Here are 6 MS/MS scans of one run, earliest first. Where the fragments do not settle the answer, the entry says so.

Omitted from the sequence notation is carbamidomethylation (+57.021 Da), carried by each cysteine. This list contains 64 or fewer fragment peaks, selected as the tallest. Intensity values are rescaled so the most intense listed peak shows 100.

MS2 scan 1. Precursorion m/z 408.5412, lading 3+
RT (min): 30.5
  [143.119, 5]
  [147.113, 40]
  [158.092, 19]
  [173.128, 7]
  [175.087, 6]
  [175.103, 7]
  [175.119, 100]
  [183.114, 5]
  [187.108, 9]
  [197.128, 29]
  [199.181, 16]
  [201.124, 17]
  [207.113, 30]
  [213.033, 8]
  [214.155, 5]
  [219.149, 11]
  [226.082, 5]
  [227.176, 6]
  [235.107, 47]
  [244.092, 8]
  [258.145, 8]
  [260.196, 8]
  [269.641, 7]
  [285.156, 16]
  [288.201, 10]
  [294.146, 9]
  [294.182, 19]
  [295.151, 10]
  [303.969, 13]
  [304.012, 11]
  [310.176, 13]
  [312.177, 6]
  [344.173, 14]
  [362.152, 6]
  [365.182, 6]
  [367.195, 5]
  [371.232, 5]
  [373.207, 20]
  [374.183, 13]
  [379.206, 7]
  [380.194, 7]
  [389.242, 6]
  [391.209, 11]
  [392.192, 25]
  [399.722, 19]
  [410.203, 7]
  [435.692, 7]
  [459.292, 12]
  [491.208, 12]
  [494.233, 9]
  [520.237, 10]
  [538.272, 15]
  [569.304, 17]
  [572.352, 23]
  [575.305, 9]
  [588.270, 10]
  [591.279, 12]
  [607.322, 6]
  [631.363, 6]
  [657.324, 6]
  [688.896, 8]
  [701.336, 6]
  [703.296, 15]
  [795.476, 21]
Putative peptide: none found

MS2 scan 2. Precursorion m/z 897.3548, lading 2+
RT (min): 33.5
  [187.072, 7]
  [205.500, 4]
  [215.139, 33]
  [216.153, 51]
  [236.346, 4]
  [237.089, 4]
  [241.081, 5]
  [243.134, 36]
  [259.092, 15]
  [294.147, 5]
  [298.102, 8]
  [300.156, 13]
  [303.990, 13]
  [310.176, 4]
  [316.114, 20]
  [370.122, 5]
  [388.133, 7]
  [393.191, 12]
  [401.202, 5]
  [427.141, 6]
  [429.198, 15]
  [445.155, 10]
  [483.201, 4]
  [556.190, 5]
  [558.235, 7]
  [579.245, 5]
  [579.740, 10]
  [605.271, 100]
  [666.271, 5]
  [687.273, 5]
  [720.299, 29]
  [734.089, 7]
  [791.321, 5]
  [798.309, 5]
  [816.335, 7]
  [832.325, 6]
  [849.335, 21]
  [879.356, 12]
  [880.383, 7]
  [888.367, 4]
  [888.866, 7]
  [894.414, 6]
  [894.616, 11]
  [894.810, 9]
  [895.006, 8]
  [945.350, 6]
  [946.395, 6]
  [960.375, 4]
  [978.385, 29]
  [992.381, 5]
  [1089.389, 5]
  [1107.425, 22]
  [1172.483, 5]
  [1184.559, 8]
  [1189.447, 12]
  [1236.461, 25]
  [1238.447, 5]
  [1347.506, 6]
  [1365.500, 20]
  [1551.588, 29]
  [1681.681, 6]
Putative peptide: LEGEEEEEEDPDRSM
Estimated confidence: 0.99
PTMs: none
Precursor error: +0.3 ppm
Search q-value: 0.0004
Protein match: Chromogranin-A (CHGA, P05059)
Specificity: one end was not made by the enzyme
Order taken from the database: L1-E2, P11-D12, S14-M15
Identified fragments: 187.07 -> EG internal, 215.14 -> a2, 237.09 -> y2, 241.08 -> EE-H2O internal, 243.13 -> b2, 259.09 -> EE internal, 298.10 -> EGE-H2O internal, 300.16 -> b3, 316.11 -> EGE internal, 370.12 -> EEE-H2O internal, 388.13 -> EEE internal, 393.19 -> y3, 401.20 -> a4, 429.20 -> b4, 445.16 -> EGEE internal, 558.24 -> b5, 605.27 -> y5, 687.27 -> b6, 720.30 -> y6, 798.31 -> b7-H2O, 816.34 -> b7, 832.33 -> y7-NH3, 849.34 -> y7, 888.37 -> p-H2O 2+, 888.87 -> p-H2O 2+ isotope, 945.35 -> b8, 960.38 -> y8-H2O, 978.39 -> y8, 1107.43 -> y9, 1189.45 -> b10, 1236.46 -> y10, 1347.51 -> y11-H2O, 1365.50 -> y11, 1551.59 -> y13

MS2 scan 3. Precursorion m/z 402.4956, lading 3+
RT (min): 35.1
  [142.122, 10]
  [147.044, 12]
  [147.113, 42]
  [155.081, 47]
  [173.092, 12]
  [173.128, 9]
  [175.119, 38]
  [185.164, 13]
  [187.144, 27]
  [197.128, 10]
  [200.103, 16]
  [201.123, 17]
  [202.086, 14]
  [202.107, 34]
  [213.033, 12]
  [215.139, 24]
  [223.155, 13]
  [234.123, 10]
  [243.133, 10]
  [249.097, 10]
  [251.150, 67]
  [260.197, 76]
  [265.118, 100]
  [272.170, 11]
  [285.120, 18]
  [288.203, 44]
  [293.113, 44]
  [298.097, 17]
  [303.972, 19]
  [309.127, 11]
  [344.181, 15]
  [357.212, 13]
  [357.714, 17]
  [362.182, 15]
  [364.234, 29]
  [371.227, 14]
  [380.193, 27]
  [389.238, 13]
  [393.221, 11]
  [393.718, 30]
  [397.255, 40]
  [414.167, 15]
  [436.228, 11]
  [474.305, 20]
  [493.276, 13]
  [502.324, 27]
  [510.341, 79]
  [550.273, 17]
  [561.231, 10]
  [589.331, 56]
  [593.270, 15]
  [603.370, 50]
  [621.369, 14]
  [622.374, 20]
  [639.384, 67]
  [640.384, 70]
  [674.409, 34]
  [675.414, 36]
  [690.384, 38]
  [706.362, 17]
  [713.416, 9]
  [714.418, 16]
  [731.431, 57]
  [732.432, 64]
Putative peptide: ACHEFFEHE
Estimated confidence: 0.35
Identified fragments: 285.12 -> y2, 414.17 -> y3, 561.23 -> y4

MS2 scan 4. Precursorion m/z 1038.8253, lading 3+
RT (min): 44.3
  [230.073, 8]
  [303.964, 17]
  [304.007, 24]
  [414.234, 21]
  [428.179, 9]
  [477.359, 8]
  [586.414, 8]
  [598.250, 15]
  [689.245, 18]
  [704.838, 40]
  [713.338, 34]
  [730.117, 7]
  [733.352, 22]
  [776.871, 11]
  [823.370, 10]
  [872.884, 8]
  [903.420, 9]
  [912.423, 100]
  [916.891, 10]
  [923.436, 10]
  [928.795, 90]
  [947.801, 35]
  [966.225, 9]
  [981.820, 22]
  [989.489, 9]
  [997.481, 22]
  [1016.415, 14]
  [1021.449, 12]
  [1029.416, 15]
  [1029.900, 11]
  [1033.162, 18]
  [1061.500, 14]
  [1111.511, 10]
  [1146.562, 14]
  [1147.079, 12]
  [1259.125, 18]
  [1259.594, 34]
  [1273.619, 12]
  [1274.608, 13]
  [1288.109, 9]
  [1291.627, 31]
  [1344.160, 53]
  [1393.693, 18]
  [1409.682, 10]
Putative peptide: GDTGPP[Oxidation]GPQGLQGLP[Oxidation]GTSGPP[Oxidation]GENGKP[Oxidation]GEP[Oxidation]GPK
Estimated confidence: 0.35
Identified fragments: 414.23 -> y4, 428.18 -> b5, 598.25 -> b7, 704.84 -> y14 2+, 713.34 -> y7, 733.35 -> y15 2+, 776.87 -> y16 2+, 823.37 -> b9, 903.42 -> y19-H2O 2+, 912.42 -> y19 2+, 947.80 -> y30 3+, 997.48 -> y21 2+, 1033.16 -> p-NH3 3+, 1061.50 -> y22 2+, 1146.56 -> y24 2+, 1259.13 -> y26 2+, 1273.62 -> b14-H2O, 1274.61 -> b14-NH3, 1291.63 -> b14, 1344.16 -> y28 2+

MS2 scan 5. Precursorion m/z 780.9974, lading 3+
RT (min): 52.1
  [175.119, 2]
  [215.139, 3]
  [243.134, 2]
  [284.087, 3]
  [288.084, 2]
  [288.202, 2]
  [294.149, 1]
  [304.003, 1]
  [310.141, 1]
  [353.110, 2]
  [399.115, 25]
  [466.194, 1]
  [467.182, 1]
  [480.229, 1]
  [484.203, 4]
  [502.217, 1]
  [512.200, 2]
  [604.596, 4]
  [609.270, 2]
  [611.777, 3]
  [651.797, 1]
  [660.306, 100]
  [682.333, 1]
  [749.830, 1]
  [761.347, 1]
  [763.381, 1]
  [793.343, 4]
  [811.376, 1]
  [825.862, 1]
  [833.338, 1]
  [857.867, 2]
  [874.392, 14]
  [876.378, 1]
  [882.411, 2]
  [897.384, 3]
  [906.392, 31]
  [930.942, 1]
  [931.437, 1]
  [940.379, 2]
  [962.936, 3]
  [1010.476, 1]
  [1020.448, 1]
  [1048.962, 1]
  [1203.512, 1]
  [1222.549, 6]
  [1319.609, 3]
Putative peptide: EN[Deamidated]GDLPESSRDSLSEDEWM[Oxidation]K
Estimated confidence: 0.95
PTMs: deamidation on N2 and oxidation on M19
Precursor error: +0.2 ppm
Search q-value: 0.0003
Protein match: Secretogranin-2 (SCG2, P20616)
Order taken from the database: E1-N2, S9-L13, S14-D16, M19-K20
Identified fragments: 284.09 -> b3-H2O, 288.08 -> N[Deamidated]GD internal, 294.15 -> y2, 399.12 -> b4-H2O, 480.23 -> y3, 512.20 -> b5-H2O, 609.27 -> y4, 749.83 -> y12 2+, 761.35 -> y13-CH4SO 2+, 793.34 -> y13 2+, 857.87 -> y14 2+, 874.39 -> y15-CH4SO 2+, 876.38 -> y7-CH4SO, 897.38 -> y15-H2O 2+, 906.39 -> y15 2+, 930.94 -> y16-CH4SO 2+, 931.44 -> y16-CH4SO 2+ isotope, 940.38 -> y7, 962.94 -> y16 2+, 1020.45 -> y17 2+, 1048.96 -> y18 2+

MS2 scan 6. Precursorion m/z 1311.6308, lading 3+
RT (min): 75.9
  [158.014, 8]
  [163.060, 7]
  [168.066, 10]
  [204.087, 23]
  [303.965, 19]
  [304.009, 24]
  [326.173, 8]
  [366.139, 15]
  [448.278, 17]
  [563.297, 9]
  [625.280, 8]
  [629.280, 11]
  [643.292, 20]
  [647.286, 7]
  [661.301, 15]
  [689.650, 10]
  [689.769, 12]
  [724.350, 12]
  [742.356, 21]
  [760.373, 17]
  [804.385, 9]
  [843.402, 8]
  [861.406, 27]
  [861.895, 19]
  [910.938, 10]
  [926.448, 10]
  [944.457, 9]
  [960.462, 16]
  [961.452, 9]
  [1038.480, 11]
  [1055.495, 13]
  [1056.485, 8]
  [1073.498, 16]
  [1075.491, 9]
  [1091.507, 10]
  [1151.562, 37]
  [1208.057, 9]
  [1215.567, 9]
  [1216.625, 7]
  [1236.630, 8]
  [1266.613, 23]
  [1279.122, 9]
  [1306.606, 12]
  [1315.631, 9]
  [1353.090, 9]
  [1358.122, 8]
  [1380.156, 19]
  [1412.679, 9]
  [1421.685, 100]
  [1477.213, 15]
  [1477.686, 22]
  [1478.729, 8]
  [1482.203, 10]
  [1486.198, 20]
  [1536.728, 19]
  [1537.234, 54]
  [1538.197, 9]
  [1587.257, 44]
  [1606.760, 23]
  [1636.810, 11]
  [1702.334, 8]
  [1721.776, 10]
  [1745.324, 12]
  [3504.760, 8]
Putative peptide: LTETSEVTTEPDVTQPEGVVVN[Deamidated]GREDEQTVEDTLSK
Estimated confidence: 0.90
PTMs: deamidation on N22
Precursor error: +4.1 ppm
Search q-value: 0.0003
Protein match: Adducin 2 (ADD2, F1MXA4)
Order taken from the database: L1-E6, P11-D12, V13-T14, P16-V19, G23-E31, T33-K36
Identified fragments: 326.17 -> b3-H2O, 448.28 -> y4, 563.30 -> y5, 643.29 -> b6-H2O, 661.30 -> b6, 742.36 -> b7-H2O, 760.37 -> b7, 843.40 -> b8-H2O, 861.41 -> b8, 910.94 -> y16 2+, 944.46 -> b9-H2O, 960.46 -> y17 2+, 1073.50 -> b10-H2O, 1091.51 -> b10, 1151.56 -> y21 2+, 1215.57 -> y22 2+, 1315.63 -> y24 2+, 1412.68 -> y26-H2O 2+, 1421.69 -> y26 2+, 1477.21 -> y27-H2O 2+, 1477.69 -> y27-NH3 2+, 1486.20 -> y27 2+, 1536.73 -> y28 2+, 1537.23 -> y28 2+ isotope, 1587.26 -> y29 2+, 1606.76 -> y14, 1636.81 -> y30 2+, 1721.78 -> y15

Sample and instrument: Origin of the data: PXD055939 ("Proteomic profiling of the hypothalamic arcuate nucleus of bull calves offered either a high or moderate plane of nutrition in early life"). The material is from Bos taurus. The study asks how a high versus moderate plane of nutrition from 2 to 12 weeks of age affects the proteome of the hypothalamic arcuate nucleus in dairy bull calves, in the context of earlier reproductive development. Arcuate nucleus tissue was collected at 12 weeks of age from calves in both diet groups and analysed by label-free proteomics, alongside miRNA and mRNA sequencing. The proteins were cleaved with trypsin. Run on Q Exactive HF, fragmented with HCD.